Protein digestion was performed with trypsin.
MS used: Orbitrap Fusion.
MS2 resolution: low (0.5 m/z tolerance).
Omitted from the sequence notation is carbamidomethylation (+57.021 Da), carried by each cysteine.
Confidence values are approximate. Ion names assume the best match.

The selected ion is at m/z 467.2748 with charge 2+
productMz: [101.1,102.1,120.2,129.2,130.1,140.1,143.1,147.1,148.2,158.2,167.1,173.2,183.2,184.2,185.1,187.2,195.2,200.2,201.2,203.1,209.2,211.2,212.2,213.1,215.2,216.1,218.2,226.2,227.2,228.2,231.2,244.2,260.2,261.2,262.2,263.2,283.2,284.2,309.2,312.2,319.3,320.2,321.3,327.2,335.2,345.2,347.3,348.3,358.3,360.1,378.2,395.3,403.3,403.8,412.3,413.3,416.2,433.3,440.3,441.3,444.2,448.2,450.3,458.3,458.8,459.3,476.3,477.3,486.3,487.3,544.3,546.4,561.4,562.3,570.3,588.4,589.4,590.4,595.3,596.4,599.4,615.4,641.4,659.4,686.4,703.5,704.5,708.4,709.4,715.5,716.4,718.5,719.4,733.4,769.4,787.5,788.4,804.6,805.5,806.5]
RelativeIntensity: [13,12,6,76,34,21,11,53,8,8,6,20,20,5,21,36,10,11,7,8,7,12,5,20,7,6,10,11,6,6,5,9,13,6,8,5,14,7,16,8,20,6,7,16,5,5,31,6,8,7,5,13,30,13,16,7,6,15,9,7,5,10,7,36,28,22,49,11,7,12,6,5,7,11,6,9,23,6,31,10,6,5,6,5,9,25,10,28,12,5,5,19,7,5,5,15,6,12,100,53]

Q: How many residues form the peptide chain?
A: It contains 8 residues.

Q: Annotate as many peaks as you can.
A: y7+ (805.5); y1-H2O+ (129.2); y1+ (147.1); y7+ isotope (806.5); precursor-H2O++ (458.3); y5+ (595.3); y7++ (403.3); y6+ (708.4); y3+ (319.3); b7+ (787.5); a1+ (101.1); y6+ isotope (709.4); b2+ (226.2); y2-H2O+ (200.2); y5+ isotope (596.4); y4+ (448.2); y2+ (218.2); b2-NH3+ (209.2); b4+ (486.3); b3-H2O+ (321.3); Imm-F (120.2); b5+ (615.4); b7-H2O+ (769.4)

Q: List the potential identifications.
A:
1. KPLFETAK (prob. 99%)

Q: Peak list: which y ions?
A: y1, y2, y3, y4, y5, y6 and y7.

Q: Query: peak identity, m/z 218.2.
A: The peak at m/z 218.2 is y2+: the last 2 residues (AK), charge 1+.

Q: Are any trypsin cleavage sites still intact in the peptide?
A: It has none.